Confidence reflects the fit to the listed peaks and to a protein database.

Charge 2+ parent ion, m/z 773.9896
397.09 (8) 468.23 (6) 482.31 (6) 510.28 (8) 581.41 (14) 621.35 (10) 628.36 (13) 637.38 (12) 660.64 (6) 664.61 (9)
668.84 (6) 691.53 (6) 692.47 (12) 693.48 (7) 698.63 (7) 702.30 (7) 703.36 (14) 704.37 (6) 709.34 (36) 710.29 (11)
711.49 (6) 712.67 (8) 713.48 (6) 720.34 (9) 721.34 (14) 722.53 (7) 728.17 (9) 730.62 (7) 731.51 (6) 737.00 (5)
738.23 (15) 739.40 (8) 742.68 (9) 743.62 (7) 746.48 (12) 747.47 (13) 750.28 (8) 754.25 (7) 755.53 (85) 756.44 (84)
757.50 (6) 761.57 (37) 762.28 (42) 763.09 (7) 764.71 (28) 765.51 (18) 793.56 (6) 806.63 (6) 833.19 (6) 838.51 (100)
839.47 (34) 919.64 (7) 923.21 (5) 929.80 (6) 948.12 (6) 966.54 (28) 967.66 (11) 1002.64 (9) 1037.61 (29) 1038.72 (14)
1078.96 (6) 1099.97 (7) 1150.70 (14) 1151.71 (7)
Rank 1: LLGLLAQPLPAATLR
Match confidence: 0.99
Mods: none | Monoisotopic mass: 1545.9606 Da | Precursor mass error: +2.6 ppm | Intensity explained: 38% | Bond coverage: 6 of 14 | Protein: Mediator complex subunit 15 KIX domain-containing protein (CHLRE_13g574750v5, A0A2K3CZX0) | Protein positions: 727-741 | Taxon: Chlamydomonas reinhardtii | Measured neutral mass: 1545.965 Da
Fragment ions:
628.36 y6
838.51 y8 +PL
966.54 y9 +Q
1037.61 y10 +A
1150.70 y11 +L
510.28 b5
581.41 b6 +A
709.34 b7 +Q
806.63 b8 +P
919.64 b9 +L
691.53 b7-18
692.47 b7-17
482.31 a5
693.48 b7-17 13C
710.29 b7 13C
839.47 y8 13C
967.66 y9 13C
1038.72 y10 13C
1151.71 y11 13C

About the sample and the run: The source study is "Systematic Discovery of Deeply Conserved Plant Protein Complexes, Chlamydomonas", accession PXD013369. Sampled organism(s): Chlamydomonas reinhardtii. Native lysis (liquid N2 grinding, freeze-thaw, NP40 buffer, sonication) or CelLytic PN nuclear extraction; SEC (BioSep-SEC-s4000) or mixed-bed ion exchange (PolyWAX-PolyWAX-PolyCAT); trypsin digestion (SP3 or in solution); C18 desalting; 75 min topspeed CID LC-MS/MS on Orbitrap Fusion or Fusion Lumos. Sample details: run type: fraction series; strain: UTEX 2337 (cell wall-less); material: whole cells; extract: nuclear extract (CelLytic PN kit); method: size exclusion fractionation (BioSep-SEC-s4000), Orbitrap Fusion; fraction: 14. Protein digestion was performed with trypsin. The fragment scans are low resolution (about ±0.5 m/z).